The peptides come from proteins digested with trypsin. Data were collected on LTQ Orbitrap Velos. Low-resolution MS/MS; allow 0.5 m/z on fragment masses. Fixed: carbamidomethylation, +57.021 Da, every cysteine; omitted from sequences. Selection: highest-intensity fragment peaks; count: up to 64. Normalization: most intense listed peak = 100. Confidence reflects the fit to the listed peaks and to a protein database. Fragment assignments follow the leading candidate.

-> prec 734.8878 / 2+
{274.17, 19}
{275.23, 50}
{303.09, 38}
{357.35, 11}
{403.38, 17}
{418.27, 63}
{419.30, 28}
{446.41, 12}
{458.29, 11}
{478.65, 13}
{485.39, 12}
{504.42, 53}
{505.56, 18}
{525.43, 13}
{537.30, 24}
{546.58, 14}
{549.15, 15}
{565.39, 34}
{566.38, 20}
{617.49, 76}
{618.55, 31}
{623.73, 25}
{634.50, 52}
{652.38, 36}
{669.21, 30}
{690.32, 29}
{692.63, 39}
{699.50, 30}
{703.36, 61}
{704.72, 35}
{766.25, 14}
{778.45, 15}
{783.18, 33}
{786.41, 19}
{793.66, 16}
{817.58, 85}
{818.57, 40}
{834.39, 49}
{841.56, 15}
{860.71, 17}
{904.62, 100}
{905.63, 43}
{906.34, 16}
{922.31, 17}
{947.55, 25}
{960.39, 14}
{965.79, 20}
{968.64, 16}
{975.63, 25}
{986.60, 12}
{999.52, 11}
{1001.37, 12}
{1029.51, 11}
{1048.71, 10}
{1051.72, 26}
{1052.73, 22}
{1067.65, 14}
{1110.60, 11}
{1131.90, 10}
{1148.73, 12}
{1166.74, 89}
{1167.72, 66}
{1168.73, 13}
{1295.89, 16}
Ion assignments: [(274.17, "y2"), (275.23, "a2"), (403.38, "y3"), (418.27, "b3"), (504.42, "y4"), (505.56, "y4 isotope"), (537.30, "a4"), (565.39, "b4"), (617.49, "y5"), (618.55, "y5 isotope"), (652.38, "b5"), (817.58, "y7"), (818.57, "y7 isotope"), (904.62, "y8"), (905.63, "y8 isotope"), (947.55, "b8-H2O"), (1048.71, "b9-H2O"), (1051.72, "y9"), (1052.73, "y9 isotope"), (1148.73, "y10-H2O"), (1166.74, "y10"), (1167.72, "y10 isotope")]
Suggested sequence: (+26)-YLDFSSIITEVR 0.85; or something unlisted 0.15
Modified residues: an acetaldehyde adduct on the N-terminus; Monoisotopic mass: 1467.7609 Da; Precursor error: +0.1 ppm; Share of listed intensity explained: 51%; Bond coverage: 8 of 11; Measured neutral mass: 1467.761 Da; Residues the ladder does not order: Y1-L2, S6-I7, V11-R12